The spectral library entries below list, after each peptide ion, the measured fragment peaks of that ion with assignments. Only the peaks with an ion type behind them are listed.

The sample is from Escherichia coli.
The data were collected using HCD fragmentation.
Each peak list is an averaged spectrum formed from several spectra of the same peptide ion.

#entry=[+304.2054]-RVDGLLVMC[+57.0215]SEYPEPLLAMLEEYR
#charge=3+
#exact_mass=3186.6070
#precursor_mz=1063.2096
质荷比	相对强度	归属
1727.880	10	b12
1699.903	16	a12
1565.810	17	b11 M+1
1564.826	20	b11
1536.837	12	a11
1460.762	100	y12
1363.715	15	y11
1234.662	70	y10
1188.719	19	b8
1160.720	10	a8
1057.677	38	b7
1029.683	17	a7
1024.520	27	y8
958.605	40	b6
930.612	11	a6
911.435	33	y7
845.520	18	b5
840.402	18	y6
782.916	31	b11^2+
773.913	19	b11-H2O^2+
718.392	10	b10^2+
675.413	45	b3
674.877	16	b9^2+
594.862	25	b8^2+
529.341	76	b7^2+
479.806	61	b6^2+
467.232	10	y3
423.263	12	b5^2+
395.266	11	PLLA internal
377.115	14	C[+57.0215]SE internal
338.179	22	y2
324.231	13	PLL internal
305.211	12	tag ion
292.081	11	MC[+57.0215] internal
259.095	22	EE internal
227.105	43	PE internal
211.146	33	PL internal
199.110	28	PE-CO internal
183.151	31	PL-CO internal
175.121	31	y1
136.077	56	imm Y
133.044	22	imm C(cam)
104.054	23	imm M
102.056	14	imm E
$$$$
P(correct): 0.99

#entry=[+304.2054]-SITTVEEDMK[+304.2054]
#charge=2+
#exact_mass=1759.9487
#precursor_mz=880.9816
质荷比	相对强度	归属
1256.638	19	y8
1179.606	34	b8
1155.587	11	y7
1064.576	11	b7
1054.544	10	y6
955.475	22	y5
935.534	21	b6
871.973	12	precursor-H2O^2+
826.431	12	y4
806.490	28	b5
788.482	14	b5-H2O
707.424	27	b4
697.388	14	y3
689.414	18	b4-H2O
606.378	25	b3
588.366	14	b3-H2O
582.360	63	y2
505.329	45	b2
487.318	20	b2-H2O
477.333	15	a2
451.318	57	y1
392.244	100	b1
305.211	54	tag ion
104.054	8	imm M
$$$$
P(correct): 0.99

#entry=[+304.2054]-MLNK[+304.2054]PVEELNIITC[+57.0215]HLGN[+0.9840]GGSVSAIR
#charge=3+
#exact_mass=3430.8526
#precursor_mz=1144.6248
质荷比	相对强度	归属
1542.781	14	y15
1429.698	23	y14
1168.605	9	y12
1095.693	12	b4
1031.557	25	y11
945.556	17	b11^2+
918.471	53	y10
889.016	49	b10^2+
861.452	15	y9
831.990	12	b9^2+
746.422	100	y8
663.381	14	b3
637.403	4	b6-H2O^2+
549.341	13	b2
548.351	6	b4^2+
436.255	32	b1
305.212	30	tag ion
251.152	6	HL internal
175.121	34	y1
110.073	30	imm H
$$$$
P(correct): 0.99

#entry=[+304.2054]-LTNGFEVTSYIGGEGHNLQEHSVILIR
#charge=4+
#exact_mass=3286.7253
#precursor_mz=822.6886
质荷比	相对强度	归属
1321.773	18	y11
1236.642	13	b9-NH3
1207.727	14	y10
1094.645	23	y9
1061.565	9	y19^2+
966.576	15	y8
936.513	15	y17^2+
880.475	42	y16^2+ M+1
879.977	35	y16^2+
871.463	11	y16-NH3^2+
851.461	10	y15^2+
837.539	16	y7
758.432	11	y13^2+
729.921	6	y12^2+
700.477	16	y6
519.346	12	b2
514.378	8	y4
438.177	8	EGHN internal
418.297	37	b1
401.290	13	y3
334.143	7	GFE internal
305.212	17	tag ion
277.121	10	FE internal
201.125	12	VT internal
183.114	11	VT-H2O internal
175.120	36	y1
136.077	100	imm Y
110.072	47	imm H
102.056	34	imm E
101.072	11	imm Q
$$$$
P(correct): 0.99